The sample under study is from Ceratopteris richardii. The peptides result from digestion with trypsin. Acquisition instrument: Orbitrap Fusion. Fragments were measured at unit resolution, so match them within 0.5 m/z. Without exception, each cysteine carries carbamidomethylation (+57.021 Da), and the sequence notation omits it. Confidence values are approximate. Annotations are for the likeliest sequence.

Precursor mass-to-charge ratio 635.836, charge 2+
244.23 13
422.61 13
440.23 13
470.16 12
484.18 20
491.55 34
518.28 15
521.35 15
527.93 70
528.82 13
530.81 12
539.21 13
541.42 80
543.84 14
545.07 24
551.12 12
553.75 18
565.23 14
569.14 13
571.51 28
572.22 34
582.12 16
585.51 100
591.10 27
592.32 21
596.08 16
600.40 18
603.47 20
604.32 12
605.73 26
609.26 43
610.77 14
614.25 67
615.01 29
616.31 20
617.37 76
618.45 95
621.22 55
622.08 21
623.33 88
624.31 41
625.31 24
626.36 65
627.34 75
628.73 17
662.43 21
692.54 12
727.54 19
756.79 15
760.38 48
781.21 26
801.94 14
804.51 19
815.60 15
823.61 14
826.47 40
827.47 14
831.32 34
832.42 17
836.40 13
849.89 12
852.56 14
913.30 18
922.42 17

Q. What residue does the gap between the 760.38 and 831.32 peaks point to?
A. The residue mass of alanine (A) is 71.04, which matches the gap of 70.94.

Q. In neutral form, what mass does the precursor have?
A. The m/z less the proton mass (1.00728), all multiplied by 2, is 1269.657 Da.

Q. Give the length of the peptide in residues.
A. It contains 11 residues.

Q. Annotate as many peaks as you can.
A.
440.23,b4
518.28,y4
585.51,y10++
760.38,y6
831.32,y7
832.42,y7 isotope
852.56,b8

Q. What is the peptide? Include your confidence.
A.
1. TPQLAEIVEDR | very likely

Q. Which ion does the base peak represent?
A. The peak at m/z 585.51 is the ion y10++, which here means the last 10 residues (PQLAEIVEDR), charge 2+.

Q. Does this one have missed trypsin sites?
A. It has none.